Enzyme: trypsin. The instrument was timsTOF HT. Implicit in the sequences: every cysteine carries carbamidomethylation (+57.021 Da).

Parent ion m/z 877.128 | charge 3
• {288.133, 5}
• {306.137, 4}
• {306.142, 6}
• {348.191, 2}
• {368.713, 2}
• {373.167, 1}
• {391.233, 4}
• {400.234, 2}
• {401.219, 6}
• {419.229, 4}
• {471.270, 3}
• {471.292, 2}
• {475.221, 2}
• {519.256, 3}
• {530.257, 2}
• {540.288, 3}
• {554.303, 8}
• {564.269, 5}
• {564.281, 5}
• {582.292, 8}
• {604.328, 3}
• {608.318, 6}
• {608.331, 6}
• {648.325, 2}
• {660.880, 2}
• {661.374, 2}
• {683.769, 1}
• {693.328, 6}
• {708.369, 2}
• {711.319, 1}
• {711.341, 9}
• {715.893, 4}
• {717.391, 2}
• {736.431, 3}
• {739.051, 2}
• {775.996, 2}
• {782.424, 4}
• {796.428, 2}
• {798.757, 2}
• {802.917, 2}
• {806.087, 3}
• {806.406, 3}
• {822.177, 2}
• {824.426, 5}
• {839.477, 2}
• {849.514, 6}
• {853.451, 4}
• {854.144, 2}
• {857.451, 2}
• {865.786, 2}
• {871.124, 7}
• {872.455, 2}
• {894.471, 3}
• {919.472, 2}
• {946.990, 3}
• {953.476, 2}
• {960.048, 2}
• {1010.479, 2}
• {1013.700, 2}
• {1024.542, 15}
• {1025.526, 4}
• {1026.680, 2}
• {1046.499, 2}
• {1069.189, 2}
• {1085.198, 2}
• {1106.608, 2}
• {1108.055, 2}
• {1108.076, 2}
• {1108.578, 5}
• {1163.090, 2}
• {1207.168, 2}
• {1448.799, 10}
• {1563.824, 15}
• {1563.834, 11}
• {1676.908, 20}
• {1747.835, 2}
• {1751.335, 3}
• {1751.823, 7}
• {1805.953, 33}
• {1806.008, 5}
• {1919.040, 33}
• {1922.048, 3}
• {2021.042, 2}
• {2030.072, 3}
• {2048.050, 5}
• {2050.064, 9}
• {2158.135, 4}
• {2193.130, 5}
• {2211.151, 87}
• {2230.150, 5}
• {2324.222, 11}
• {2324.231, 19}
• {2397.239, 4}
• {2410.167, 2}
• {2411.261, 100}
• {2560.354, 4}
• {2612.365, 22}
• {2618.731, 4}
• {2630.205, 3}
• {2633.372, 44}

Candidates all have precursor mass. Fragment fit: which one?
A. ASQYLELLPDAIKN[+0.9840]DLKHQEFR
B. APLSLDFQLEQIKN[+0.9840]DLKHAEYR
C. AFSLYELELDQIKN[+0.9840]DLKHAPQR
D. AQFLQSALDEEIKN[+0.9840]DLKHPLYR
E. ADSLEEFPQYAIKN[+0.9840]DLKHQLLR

AFSLYELELDQIKN[+0.9840]DLKHAPQR, labeled C. The matched b and y ions number 0 for A, 2 for B, 27 for C, 0 for D and 0 for E.

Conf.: 95%
Peak identities:
y(3): 400.234
y(4): 471.270
y(5): 608.331
y(6): 736.431
y(6)²⁺: 368.713
y(7): 849.514
y(9)²⁺: 540.288
y(10)²⁺: 604.328
y(11)²⁺: 660.880
y(12): 1448.799
y(13): 1563.824
y(13)²⁺: 782.424
y(14): 1676.908
y(15): 1805.953
y(16): 1919.040
y(17): 2048.050
y(17)²⁺: 1024.542
y(18): 2211.151
y(19): 2324.222
y(20): 2411.261
y(21)³⁺: 853.451
b(3): 306.142
b(4): 419.229
b(5): 582.292
b(6): 711.341
b(7): 824.426
b(8): 953.476
b(19): 2230.150
y(12)-H2O²⁺: 715.893
y(15)-H2O²⁺: 894.471
y(17)-H2O: 2030.072
y(18)-H2O: 2193.130
b(3)-H2O: 288.133
b(4)-H2O: 401.219
b(5)-H2O: 564.281
b(6)-H2O: 693.328
b(7)-H2O: 806.406
a(4): 391.233
a(5): 554.303
a(7): 796.428
precursor-H2O³⁺: 871.124
int(FSL): 348.191